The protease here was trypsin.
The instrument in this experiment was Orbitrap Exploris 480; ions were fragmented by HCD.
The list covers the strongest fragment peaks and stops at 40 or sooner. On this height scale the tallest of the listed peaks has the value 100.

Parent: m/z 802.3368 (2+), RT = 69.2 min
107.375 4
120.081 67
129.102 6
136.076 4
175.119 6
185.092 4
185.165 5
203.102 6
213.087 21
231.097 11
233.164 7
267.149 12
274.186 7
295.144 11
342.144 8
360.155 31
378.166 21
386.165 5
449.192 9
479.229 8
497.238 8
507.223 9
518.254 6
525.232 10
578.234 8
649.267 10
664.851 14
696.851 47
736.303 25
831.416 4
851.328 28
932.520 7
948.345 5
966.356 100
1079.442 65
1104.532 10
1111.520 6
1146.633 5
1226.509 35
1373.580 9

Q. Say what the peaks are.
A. F immonium at 120.081, y1 at 175.119, a2 at 203.102, b2-H2O at 213.087, b2 at 231.097, internal FF-CO at 267.149, internal FF at 295.144, b3-H2O at 360.155, b3 at 378.166, y3 at 449.192, a4 at 497.238, b4-H2O at 507.223, b4 at 525.232, y4 at 578.234, y5 at 649.267, y6 at 736.303, y7 at 851.328, y8-H2O at 948.345, y8 at 966.356, y9 at 1079.442, y10 at 1226.509, y11 at 1373.580

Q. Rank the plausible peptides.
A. ETFFIDDSAENC(+57.02)R [secure]

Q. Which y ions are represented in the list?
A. y1, y3, y4, y5, y6, y7, y8, y9, y10 and y11.